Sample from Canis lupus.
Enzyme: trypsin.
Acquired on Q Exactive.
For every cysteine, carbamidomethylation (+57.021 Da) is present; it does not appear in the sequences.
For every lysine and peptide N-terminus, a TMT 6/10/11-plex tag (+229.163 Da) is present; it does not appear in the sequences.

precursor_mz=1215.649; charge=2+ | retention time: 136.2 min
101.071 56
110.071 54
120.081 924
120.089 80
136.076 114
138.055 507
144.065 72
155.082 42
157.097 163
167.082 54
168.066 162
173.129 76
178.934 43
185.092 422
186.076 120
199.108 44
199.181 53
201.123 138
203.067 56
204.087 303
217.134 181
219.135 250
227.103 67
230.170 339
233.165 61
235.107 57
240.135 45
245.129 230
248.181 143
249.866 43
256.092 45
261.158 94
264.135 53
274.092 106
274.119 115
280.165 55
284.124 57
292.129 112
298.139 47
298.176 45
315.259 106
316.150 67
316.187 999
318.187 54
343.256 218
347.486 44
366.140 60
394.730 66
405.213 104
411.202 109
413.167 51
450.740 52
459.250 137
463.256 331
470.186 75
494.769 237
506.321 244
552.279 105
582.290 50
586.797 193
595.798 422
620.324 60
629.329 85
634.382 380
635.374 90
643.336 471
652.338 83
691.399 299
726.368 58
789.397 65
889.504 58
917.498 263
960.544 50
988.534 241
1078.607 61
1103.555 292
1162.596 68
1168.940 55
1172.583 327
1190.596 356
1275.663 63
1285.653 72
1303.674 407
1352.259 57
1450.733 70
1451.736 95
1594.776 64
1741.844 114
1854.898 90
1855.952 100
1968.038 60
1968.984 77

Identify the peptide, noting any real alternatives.
IYQGPEADSIFSGFLIFPSL (very strong)

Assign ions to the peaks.
101.071 -> imm Q; 120.081 -> imm F; 136.076 -> imm Y; 155.082 -> int. GP; 157.097 -> int. PS-28; 167.082 -> int. PS-18; 185.092 -> int. PS; 199.108 -> int. PE-28; 201.123 -> y2-18; 203.067 -> int. DS; 217.134 -> int. FP-28; 219.135 -> y2; 227.103 -> int. PE; 230.170 -> tag ion; 233.165 -> int. IF-28; 235.107 -> int. FS; 245.129 -> int. FP; 261.158 -> int. IF; 264.135 -> int. YQ-28; 284.124 -> int. GPE; 292.129 -> int. YQ; 298.139 -> int. PEA; 298.176 -> y3-18; 315.259 -> a1; 316.150 -> int. DSI; 316.187 -> y3; 343.256 -> b1; 405.213 -> int. IFSG; 413.167 -> int. PEAD; 463.256 -> y4; 506.321 -> b2; 634.382 -> b3; 691.399 -> b4; 889.504 -> a6; 917.498 -> b6; 960.544 -> a7; 988.534 -> b7; 1103.555 -> b8; 1162.596 -> a9; 1172.583 -> b9-18; 1190.596 -> b9; 1285.653 -> b10-18; 1303.674 -> b10; 1450.733 -> b11; 1451.736 -> b11 M+1; 1594.776 -> b13; 1741.844 -> b14; 1968.038 -> b16

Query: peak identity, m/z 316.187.
That's y3 at m/z 316.187, in other words the last 3 residues (PSL), charge 1+.

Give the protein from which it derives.
Complement C1q subcomponent subunit A (C1QA, J9P4B4), residues 245 to 264 (shared; other genes: 1).